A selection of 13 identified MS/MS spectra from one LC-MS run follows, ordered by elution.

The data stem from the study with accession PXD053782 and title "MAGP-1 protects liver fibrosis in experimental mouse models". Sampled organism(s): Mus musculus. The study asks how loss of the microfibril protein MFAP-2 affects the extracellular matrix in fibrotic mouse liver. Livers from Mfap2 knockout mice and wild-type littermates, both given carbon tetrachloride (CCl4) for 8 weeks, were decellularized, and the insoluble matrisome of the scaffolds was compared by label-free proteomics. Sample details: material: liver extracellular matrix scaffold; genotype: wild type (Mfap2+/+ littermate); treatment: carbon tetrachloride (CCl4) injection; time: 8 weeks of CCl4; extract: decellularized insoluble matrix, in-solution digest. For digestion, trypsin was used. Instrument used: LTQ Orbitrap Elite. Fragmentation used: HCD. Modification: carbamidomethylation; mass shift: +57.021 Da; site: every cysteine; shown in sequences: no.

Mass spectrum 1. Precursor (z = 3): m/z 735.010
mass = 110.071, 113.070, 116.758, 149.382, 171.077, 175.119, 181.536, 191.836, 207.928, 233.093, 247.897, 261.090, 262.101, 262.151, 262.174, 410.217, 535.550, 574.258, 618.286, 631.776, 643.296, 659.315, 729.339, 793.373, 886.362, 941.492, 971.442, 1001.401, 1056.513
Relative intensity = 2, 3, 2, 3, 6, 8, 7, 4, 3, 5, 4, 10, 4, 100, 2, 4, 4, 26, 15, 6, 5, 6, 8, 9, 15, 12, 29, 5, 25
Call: MELERPGKDGGSRGDSPGDSR
Confidence in the match: 90%
Matched peaks:
ion	m/z
y(2)	262.151
b(19)(2+)	971.442
y(12)(2+)	574.258
b(9)	1056.513
y(6)	618.286
b(8)	941.492
b(2)	261.090
b(15)(2+)	793.373
y(1)	175.119
p-NH3(3+)	729.339
y(13)(2+)	631.776
b(5)	659.315
a(2)	233.093

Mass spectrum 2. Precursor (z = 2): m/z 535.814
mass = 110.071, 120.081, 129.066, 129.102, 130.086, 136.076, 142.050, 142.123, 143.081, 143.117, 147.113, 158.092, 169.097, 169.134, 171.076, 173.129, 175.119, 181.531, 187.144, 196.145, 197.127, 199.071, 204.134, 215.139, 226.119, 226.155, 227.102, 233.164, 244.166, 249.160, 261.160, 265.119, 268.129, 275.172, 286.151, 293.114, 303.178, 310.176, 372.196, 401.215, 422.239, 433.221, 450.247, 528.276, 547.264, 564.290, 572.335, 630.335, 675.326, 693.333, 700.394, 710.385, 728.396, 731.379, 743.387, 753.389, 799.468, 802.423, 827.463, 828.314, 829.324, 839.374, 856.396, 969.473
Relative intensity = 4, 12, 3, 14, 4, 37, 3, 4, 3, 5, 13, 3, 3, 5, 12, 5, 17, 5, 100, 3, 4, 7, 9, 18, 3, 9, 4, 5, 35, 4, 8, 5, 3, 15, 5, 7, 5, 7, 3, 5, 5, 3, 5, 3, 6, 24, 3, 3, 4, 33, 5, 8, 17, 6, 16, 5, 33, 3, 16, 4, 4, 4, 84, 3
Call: REELLSVPK
Confidence in the match: 90%
Matched peaks:
ion	m/z
y(2)	244.166
a(7)	799.468
b(6)	728.396
b(7)	827.463
y(1)-H2O	129.102
y(1)	147.113
y(2)-H2O	226.155
b(6)-H2O	710.385
b(2)	286.151
y(1)-NH3	130.086
b(4)	528.276
Probable second peptide in the scan: TLYENFQR [z=2] - y(1) 175.119, b(2) 215.139, y(2) 303.178, y(3) 450.247, y(4) 564.290, y(5) 693.333, y(6) 856.396, y(7) 969.473

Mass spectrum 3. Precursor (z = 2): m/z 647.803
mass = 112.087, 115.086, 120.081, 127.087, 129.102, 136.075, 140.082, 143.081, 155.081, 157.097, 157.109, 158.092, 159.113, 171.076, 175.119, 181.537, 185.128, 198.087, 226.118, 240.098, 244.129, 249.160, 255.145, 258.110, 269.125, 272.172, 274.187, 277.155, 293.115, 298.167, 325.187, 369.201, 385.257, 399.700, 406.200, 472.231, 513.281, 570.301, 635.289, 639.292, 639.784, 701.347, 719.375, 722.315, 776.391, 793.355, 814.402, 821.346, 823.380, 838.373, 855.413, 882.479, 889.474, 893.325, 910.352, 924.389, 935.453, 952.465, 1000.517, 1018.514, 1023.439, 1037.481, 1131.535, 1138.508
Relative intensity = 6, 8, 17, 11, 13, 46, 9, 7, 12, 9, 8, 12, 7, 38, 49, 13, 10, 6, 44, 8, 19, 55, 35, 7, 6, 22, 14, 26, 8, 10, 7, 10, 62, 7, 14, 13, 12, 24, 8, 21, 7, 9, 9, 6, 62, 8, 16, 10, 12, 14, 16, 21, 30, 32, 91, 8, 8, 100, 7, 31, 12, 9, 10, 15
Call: RWEYCDIPR
Confidence in the match: 99%
Matched peaks:
ion	m/z
b(6)	910.352
y(3)	385.257
y(1)	175.119
imm. Y	136.075
y(2)-NH3	255.145
b(6)-NH3	893.325
y(2)	272.172
p-NH3(2+)	639.292
y(8)	1138.508
b(3)	472.231
b(7)	1023.439
y(6)	823.380
y(1)-NH3	158.092
y(1)-H2O	157.109
b(4)	635.289
imm. R-NH3	112.087

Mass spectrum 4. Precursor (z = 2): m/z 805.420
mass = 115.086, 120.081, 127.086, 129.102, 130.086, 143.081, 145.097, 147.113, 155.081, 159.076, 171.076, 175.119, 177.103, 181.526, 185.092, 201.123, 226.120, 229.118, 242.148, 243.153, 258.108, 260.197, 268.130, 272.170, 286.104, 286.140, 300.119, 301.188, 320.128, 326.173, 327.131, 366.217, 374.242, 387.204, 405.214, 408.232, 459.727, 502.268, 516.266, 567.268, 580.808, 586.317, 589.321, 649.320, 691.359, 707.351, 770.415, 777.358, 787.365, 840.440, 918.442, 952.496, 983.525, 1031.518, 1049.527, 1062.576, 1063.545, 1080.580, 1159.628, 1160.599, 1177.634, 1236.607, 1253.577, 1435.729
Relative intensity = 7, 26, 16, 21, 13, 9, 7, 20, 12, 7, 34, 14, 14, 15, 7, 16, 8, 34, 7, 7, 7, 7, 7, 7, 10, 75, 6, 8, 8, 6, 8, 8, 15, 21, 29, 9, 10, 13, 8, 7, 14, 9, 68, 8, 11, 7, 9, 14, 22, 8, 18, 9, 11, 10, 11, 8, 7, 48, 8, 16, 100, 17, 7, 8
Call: LDGFPPGRPSPDNLK
Confidence in the match: 99%
Matched peaks:
ion	m/z
y(11)	1177.634
b(3)	286.140
y(11)(2+)	589.321
y(10)	1080.580
b(2)	229.118
imm. F	120.081
y(1)-H2O	129.102
y(1)	147.113
b(12)	1236.607
a(2)	201.123
internal PG-CO	127.086
y(11)-NH3	1160.599
y(3)	374.242
y(11)-NH3(2+)	580.808
y(1)-NH3	130.086
internal PG	155.081
y(13)(2+)	691.359
y(9)	983.525
y(7)	770.415
y(5)	586.317
y(11)-H2O	1159.628
y(10)-H2O	1062.576
b(8)	840.440
internal PDN	327.131
y(2)	260.197
b(3)-H2O	268.130
internal PS	185.092
y(10)-NH3	1063.545
internal SPD	300.119

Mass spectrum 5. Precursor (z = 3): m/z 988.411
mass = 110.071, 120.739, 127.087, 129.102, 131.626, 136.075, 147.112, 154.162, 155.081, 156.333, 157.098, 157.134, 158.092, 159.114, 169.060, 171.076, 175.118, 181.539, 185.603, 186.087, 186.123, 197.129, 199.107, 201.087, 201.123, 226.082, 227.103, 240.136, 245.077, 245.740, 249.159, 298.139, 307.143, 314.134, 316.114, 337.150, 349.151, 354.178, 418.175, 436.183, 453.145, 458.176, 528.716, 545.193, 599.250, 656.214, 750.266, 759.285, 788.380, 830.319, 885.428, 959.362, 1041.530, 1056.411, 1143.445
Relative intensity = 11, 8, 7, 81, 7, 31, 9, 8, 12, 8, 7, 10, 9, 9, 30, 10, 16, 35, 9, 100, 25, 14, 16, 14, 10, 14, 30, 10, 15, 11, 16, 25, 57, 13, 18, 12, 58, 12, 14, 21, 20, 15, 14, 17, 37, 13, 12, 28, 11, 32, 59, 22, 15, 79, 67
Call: GQYLSVDAEAEDDENALSPEACYECK
Confidence in the match: 90%
Matched peaks:
ion	m/z
b(2)	186.087
y(1)-H2O	129.102
y(8)	1056.411
y(9)	1143.445
b(3)	349.151
y(2)	307.143
y(4)	599.250
y(6)	830.319
imm. Y	136.075
internal PE	227.103
b(2)-NH3	169.060
y(5)	759.285
internal PEA	298.139
y(7)	959.362
y(3)	436.183
internal CYE	453.145
internal DAE	316.114
internal PE-CO	199.107
internal ED	245.077
y(8)(2+)	528.716
y(3)-H2O	418.175
internal AE	201.087
internal SPE	314.134
internal LS	201.123
y(1)	147.112
a(2)	158.092

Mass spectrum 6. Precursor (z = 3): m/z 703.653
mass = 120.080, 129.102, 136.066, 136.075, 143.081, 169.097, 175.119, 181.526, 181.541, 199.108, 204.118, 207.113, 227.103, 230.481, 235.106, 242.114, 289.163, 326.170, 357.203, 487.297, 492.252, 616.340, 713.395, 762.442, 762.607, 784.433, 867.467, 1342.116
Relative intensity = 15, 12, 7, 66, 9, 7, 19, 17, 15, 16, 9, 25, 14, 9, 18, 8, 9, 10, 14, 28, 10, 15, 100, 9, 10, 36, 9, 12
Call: AYSFCGTVEYM[Oxidation]APEVVNR
Confidence in the match: 90%
Matched peaks:
ion	m/z
y(6)	713.395
imm. Y	136.075
y(7)	784.433
y(4)	487.297
a(2)	207.113
y(1)	175.119
b(2)	235.106
internal PE-CO	199.108
y(5)	616.340
imm. F	120.080
y(6)(2+)	357.203
internal PE	227.103
internal PEV	326.170
y(8)-CH4SO	867.467
y(2)	289.163
internal AP	169.097

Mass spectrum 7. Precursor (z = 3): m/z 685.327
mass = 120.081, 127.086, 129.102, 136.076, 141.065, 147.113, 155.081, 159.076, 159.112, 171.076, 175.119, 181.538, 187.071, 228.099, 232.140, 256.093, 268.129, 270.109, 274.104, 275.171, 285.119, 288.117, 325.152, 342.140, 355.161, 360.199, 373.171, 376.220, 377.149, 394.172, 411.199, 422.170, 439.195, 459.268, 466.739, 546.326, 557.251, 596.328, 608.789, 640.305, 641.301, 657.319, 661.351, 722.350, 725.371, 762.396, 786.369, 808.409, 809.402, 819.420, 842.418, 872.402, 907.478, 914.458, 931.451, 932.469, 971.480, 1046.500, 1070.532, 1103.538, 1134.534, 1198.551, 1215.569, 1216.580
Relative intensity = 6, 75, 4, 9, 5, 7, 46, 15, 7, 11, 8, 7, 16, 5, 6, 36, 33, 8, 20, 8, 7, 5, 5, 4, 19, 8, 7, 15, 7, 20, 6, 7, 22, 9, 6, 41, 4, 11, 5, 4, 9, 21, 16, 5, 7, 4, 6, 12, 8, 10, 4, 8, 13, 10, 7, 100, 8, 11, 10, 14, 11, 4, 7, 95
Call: DASVIGTEFYVM[Oxidation]EHVQGR
Confidence in the match: 99%
Matched peaks:
ion	m/z
b(3)-H2O	256.093
b(3)	274.104
b(4)-H2O	355.161
b(2)	187.071
a(2)	159.076
y(8)-CH4SO	907.478
y(7)-CH4SO	808.409
y(9)	1134.534
y(5)	596.328
y(9)-CH4SO	1070.532
y(4)	459.268
y(10)(2+)	641.301
imm. Y	136.076
internal GTE-H2O	270.109
y(3)	360.199
y(1)	175.119
y(7)	872.402
y(8)	971.480
y(6)	725.371
b(4)	373.171
imm. F	120.081
y(2)	232.140
internal GTE	288.117

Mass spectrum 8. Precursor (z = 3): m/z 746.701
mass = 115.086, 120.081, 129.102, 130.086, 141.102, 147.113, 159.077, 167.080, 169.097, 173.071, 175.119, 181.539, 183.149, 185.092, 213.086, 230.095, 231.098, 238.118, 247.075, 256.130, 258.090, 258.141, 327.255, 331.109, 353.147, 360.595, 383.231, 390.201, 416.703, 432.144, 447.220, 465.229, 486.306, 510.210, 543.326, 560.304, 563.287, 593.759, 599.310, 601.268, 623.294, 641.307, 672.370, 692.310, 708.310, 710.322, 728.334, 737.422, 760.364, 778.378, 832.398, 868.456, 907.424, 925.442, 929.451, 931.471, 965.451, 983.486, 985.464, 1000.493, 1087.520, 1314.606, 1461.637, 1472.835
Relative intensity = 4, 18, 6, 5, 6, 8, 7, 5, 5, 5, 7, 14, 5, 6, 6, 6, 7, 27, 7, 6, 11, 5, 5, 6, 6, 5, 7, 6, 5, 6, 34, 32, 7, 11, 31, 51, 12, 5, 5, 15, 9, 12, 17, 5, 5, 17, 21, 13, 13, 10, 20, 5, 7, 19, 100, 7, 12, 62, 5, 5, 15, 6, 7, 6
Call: IPATPSGLMDPASAPCEGPITR
Confidence in the match: 99%
Matched peaks:
ion	m/z
y(8)	929.451
b(10)	983.486
y(8)(2+)	465.229
y(5)	543.326
internal PAS-H2O	238.118
y(7)	832.398
y(6)	672.370
internal PSGLMD	601.268
y(10)	1087.520
b(8)	737.422
internal PC	258.090
y(1)	175.119
b(4)	383.231
internal AS	159.077
internal MD	247.075
y(4)	486.306
internal PC-CO	230.095
internal PA-CO	141.102
internal DP	213.086
internal PAS	256.130
internal PS	185.092
b(9)	868.456
y(9)	1000.493
internal PA	169.097
y(7)(2+)	416.703
internal PS-H2O	167.080
a(2)	183.149

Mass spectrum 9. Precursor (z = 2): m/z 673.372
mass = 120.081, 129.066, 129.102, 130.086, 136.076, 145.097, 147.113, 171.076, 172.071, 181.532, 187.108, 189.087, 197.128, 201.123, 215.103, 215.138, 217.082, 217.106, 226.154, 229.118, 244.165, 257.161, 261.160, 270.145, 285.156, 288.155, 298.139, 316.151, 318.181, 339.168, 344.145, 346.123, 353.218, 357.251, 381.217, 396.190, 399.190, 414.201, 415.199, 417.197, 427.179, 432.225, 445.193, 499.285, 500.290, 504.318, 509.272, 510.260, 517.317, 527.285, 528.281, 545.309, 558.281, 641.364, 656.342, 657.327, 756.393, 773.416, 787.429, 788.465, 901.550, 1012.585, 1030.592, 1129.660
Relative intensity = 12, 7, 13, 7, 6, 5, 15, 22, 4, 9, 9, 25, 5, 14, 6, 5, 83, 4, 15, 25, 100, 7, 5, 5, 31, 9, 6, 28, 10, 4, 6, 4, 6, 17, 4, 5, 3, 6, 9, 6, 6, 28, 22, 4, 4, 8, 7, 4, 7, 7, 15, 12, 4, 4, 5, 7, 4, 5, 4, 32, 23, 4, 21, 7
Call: TDVEINGLFIPK
Confidence in the match: 99%
Matched peaks:
ion	m/z
y(2)	244.165
b(2)	217.082
y(7)	788.465
internal ING	285.156
internal NGLF	432.225
b(3)	316.151
internal VE	229.118
a(2)	189.087
y(8)	901.550
b(4)	445.193
y(9)	1030.592
y(3)	357.251
y(2)-H2O	226.154
y(1)	147.113
internal VE-CO	201.123
y(1)-H2O	129.102
imm. F	120.081
internal GLF	318.181
a(3)	288.155
internal DV-CO	187.108
y(4)	504.318
y(1)-NH3	130.086
y(10)	1129.660
b(3)-H2O	298.139
internal DV	215.103
b(4)-H2O	427.179
internal DVE	344.145
internal EING	414.201
a(4)	417.197
internal LF	261.160
y(9)-H2O	1012.585
b(5)	558.281
internal NG	172.071

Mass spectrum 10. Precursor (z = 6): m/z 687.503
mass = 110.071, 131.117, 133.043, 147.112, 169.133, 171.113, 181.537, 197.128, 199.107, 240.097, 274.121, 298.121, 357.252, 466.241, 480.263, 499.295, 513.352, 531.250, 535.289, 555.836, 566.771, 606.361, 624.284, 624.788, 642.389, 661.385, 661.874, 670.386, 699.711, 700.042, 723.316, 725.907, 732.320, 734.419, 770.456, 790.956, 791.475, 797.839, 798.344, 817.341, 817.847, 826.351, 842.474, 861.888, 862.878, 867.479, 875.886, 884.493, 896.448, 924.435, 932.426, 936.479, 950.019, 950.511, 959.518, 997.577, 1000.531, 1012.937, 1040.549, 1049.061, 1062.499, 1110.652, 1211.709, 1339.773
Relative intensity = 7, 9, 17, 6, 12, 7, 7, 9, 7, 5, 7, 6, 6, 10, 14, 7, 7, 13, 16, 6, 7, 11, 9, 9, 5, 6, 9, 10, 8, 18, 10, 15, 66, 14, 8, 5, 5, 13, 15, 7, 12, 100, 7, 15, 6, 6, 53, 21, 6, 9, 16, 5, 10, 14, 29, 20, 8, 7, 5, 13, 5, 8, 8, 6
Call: RPPDAGGCLHADTDMGVLCPTGCTLQQTLLNQERPIK
Confidence in the match: 99%
Matched peaks:
ion	m/z
b(16)(2+)	826.351
b(14)(2+)	732.320
b(17)(2+)	875.886
y(7)	884.493
y(8)	997.577
y(18)(3+) isotope	700.042
imm. C(cam)	133.043
b(18)(2+)	932.426
y(12)-NH3(2+)	725.907
b(15)(2+) isotope	798.344
y(12)(2+)	734.419
b(10)(2+)	531.250
b(15)(2+)	797.839
y(18)(2+)	1049.061
b(16)-NH3(2+)	817.847
y(10)(2+)	606.361
y(11)(2+)	670.386
b(14)-H2O(2+)	723.316
y(16)(2+)	950.019
b(4)	466.241
b(12)(2+) isotope	624.788
y(11)-NH3(2+)	661.874
b(9)	924.435
b(12)(2+)	624.284
y(6)	770.456
y(9)	1110.652
y(10)	1211.709
y(17)(2+)	1000.531
y(18)(3+)	699.711
internal PT	199.107
b(11)(2+)	566.771
internal CL	274.121
y(4)	513.352
b(16)-H2O(2+)	817.341
imm. H	110.071
internal PT-CO	171.113
y(8)(2+)	499.295
y(11)	1339.773
y(9)(2+)	555.836
y(7)-NH3	867.479
y(11)-H2O(2+)	661.385
y(3)	357.252
y(1)	147.112
y(18)-NH3(2+)	1040.549
y(13)(2+)	790.956
y(5)	642.389

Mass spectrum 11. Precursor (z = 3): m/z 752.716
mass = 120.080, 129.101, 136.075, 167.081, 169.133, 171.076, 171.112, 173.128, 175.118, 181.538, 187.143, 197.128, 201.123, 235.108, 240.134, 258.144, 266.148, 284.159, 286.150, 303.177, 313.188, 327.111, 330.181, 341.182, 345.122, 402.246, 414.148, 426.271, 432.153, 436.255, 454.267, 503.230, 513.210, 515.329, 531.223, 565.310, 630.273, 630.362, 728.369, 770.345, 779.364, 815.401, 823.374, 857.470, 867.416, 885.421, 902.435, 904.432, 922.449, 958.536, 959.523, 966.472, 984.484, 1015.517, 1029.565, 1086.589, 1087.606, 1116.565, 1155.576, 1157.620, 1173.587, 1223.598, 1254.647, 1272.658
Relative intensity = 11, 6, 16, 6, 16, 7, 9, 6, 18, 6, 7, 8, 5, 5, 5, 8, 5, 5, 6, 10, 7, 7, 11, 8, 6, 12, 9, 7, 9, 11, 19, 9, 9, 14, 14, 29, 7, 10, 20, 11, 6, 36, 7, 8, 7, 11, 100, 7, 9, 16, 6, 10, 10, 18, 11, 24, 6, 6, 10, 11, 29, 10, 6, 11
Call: LGSPVPSCSVVGTISSYYVQR
Confidence in the match: 99%
Matched peaks:
ion	m/z
y(7)	902.435
y(6)	815.401
y(4)	565.310
y(10)	1173.587
y(5)	728.369
b(5)	454.267
y(1)	175.118
y(8)	1015.517
imm. Y	136.075
internal PV-CO	169.133
internal PSCSV	531.223
y(3)	402.246
b(9)	885.421
b(5)-H2O	436.255
y(11)	1272.658
b(13)-H2O	1223.598
y(10)-H2O	1155.576
y(2)	303.177
b(10)	984.484
b(10)-H2O	966.472
b(2)	171.112
internal PSCS	432.153
b(3)	258.144
internal PV	197.128
internal GSPV	341.182
internal PSC-H2O	327.111
a(5)	426.271
y(11)-H2O	1254.647
y(2)-NH3	286.150
internal IS-CO	173.128
y(9)	1116.565
internal PSC	345.122
internal SPV	284.159
b(3)-H2O	240.134
internal SPV-H2O	266.148
internal IS	201.123

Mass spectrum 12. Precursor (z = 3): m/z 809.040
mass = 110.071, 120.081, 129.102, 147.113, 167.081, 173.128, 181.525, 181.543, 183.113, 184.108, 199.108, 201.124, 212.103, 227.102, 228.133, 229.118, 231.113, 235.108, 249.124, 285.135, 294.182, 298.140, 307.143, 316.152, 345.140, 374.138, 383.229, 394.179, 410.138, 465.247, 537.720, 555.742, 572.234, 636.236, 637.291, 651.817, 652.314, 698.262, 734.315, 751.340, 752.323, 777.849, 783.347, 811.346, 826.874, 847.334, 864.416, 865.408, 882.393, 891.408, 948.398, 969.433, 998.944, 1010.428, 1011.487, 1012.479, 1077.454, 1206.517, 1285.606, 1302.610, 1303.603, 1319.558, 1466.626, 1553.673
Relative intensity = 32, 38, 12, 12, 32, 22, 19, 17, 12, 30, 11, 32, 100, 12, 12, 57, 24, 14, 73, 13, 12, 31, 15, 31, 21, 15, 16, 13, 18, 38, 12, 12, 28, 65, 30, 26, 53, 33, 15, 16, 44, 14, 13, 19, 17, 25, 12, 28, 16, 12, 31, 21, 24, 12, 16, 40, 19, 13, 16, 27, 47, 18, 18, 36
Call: IDSLSEQVSFLEEHLGSCSCK
Confidence in the match: 99%
Matched peaks:
ion	m/z
b(2)	229.118
imm. F	120.081
y(13)	1553.673
y(6)	698.262
a(2)	201.124
imm. H	110.071
b(3)-H2O	298.140
b(3)	316.152
y(8)	948.398
y(17)(2+)	998.944
internal SEQ	345.140
y(9)	1077.454
y(7)	811.346
y(11)	1319.558
y(12)	1466.626
y(14)(2+)	826.874
y(15)-NH3(2+)	882.393
y(2)	307.143
y(3)	394.179
b(15)(2+)	864.416
y(1)-H2O	129.102
y(1)	147.113

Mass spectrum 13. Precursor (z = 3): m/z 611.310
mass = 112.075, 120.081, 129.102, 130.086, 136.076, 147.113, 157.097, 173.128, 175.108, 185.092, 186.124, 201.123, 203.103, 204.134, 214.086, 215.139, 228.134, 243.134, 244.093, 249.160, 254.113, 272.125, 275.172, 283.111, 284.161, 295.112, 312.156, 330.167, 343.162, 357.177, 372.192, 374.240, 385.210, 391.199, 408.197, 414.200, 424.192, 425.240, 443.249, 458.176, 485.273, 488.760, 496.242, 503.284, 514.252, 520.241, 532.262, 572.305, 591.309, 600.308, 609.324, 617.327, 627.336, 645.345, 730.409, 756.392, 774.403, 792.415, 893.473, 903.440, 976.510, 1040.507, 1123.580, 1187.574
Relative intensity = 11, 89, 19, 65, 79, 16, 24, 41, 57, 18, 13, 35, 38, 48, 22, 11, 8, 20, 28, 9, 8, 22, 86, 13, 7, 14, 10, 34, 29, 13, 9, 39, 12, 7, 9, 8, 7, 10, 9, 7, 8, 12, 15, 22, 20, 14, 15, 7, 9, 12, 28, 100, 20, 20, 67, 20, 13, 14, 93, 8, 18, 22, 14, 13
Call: TTSLELFM[Oxidation]YLNEVAGK
Confidence in the match: 99%
Matched peaks:
ion	m/z
y(6)	617.327
y(8)	893.473
imm. F	120.081
y(3)	275.172
imm. Y	136.076
y(7)	730.409
y(1)-NH3	130.086
a(2)	175.108
y(2)	204.134
internal SL-CO	173.128
y(4)	374.240
b(2)	203.103
internal SL	201.123
internal SLE	330.167
internal NEV	343.162
internal NE	244.093
b(3)-H2O	272.125
y(5)	503.284
y(9)	1040.507
b(5)-H2O	514.252
b(6)-H2O	627.336
internal LE	243.134
b(6)	645.345
y(1)-H2O	129.102
b(2)-H2O	185.092
y(9)-CH4SO	976.510
y(1)	147.113
b(5)	532.262
y(10)-CH4SO	1123.580
internal FM[Oxidation]	295.112
internal YLNE	520.241
b(7)	792.415
y(2)-H2O	186.124
y(10)	1187.574
internal LNE	357.177
b(7)-H2O	774.403
b(4)-H2O	385.210
internal LE-CO	215.139
internal SLE-H2O	312.156
internal SLEL	443.249
internal LFM[Oxidation]	408.197
y(5)-H2O	485.273
internal LN	228.134
internal NEVA	414.200
internal FM[Oxidation]Y	458.176
internal YLN	391.199
internal M[Oxidation]YL	424.192